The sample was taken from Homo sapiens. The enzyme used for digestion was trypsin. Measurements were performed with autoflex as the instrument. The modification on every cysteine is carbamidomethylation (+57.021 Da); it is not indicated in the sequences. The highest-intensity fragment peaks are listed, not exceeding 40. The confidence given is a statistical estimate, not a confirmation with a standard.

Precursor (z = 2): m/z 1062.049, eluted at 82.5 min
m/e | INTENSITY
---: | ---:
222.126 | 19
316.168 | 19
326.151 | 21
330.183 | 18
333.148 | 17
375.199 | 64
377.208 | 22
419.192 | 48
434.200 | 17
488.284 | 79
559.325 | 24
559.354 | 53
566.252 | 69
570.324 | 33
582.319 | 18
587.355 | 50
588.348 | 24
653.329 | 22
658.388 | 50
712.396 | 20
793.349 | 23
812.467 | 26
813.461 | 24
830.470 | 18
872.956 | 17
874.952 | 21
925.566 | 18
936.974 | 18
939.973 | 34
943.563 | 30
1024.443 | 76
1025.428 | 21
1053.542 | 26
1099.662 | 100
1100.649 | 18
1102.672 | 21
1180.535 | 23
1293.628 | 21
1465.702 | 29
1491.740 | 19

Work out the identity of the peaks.
mz,ion
419.192,y4+
566.252,y5+
1024.443,y9+
1180.535,y10+
1293.628,y11+
1465.702,y13+
874.952,y16++
375.199,b3+
488.284,b4+
587.355,b5+
658.388,b6+
830.470,b8+
943.563,b9+
1099.662,b10+
939.973,y17-NH3++
570.324,b5-NH3+
712.396,b7-NH3+
812.467,b8-H2O+
813.461,b8-NH3+
925.566,b9-H2O+
872.956,b16-NH3++
936.974,b17-NH3++
1053.542,precursor-NH3++
434.200,internal FGQT

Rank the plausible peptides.
NIFLVAATLRPETMFGQTN
Conf.: confident

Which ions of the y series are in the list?
y4, y5, y9, y10, y11, y13 and y16.

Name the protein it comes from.
Leucine--tRNA ligase, cytoplasmic (LARS1, Q9P2J5), residues 286 to 304.

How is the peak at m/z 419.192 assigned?
The signal at m/z 419.192 is annotated y4+: the last 4 residues (GQTN), charge 1+.

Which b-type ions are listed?
b3, b4, b5, b6, b8, b9 and b10.